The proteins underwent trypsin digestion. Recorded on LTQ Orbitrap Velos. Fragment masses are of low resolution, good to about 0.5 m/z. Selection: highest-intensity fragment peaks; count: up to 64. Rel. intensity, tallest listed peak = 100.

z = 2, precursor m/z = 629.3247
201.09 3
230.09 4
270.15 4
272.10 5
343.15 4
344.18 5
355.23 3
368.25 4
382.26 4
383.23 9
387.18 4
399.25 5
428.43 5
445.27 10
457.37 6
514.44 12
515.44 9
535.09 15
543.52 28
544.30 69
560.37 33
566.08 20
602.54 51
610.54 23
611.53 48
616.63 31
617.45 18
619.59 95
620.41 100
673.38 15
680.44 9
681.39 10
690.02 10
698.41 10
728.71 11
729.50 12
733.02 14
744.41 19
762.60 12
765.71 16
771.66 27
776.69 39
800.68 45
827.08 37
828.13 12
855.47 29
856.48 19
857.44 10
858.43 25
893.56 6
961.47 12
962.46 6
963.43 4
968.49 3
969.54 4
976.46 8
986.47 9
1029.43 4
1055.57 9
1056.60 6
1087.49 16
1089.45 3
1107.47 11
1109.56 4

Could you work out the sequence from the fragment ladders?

Precursor (2+) at m/z 629.3247: neutral mass 1256.635 Da.

y ladder from the C-terminus, baseline water + proton = 19.018:
y 445.27: +426.25 = a stretch of undetermined residues
y 560.37: +115.10 = D
y 673.38: +113.01 = L/I
y 744.41: +71.03 = A
y 858.43: +114.02 = N
y 986.47: +128.04 = K/Q
y 1087.49: +101.02 = T
Gap between the last y ion and the whole peptide (MH+): 170.15 = a gap, perhaps A + V, or G + L/I

b series read N-terminus first; origin at a proton (1.007):
b 272.10: +271.09 = a gap, perhaps D + R
b 698.41: +426.31 = a stretch of undetermined residues
b 976.46: +278.05 = a gap, perhaps D + Y, or F + M, or M + M(+15.99)
b 1107.47: +131.01 = M
From: last b ion; to: whole peptide (MH+ - H2O); difference: 132.16 = a stretch of undetermined residues

The complement of y 445.27 lies 163.08 from b 976.46: Y

The steps fix {170.15}T(K/Q)NALDYM{132.16}, where a mass stands for residues that they leave open. Leu and Ile weigh the same, so both are written L.

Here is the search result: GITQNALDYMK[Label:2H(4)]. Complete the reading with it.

The gap of 170.15 is GI, calculated 170.106.
The gap of 132.16 is K[Label:2H(4)], calculated 132.120.
Its calculated mass is 1256.637 Da, and the precursor gives 1256.635.

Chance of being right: 99%
Peak labels: 445.27 is y(3); 560.37 is y(4); 673.38 is y(5); 744.41 is y(6); 858.43 is y(7); 986.47 is y(8); 1087.49 is y(9); 544.30 is y(9)++; 272.10 is b(3); 698.41 is b(7); 976.46 is b(9); 1107.47 is b(10); 968.49 is y(8)-H2O; 969.54 is y(8)-NH3; 382.26 is b(4)-H2O; 383.23 is b(4)-NH3; 680.44 is b(7)-H2O; 681.39 is b(7)-NH3; 1089.45 is b(10)-H2O; 620.41 is prec-H2O++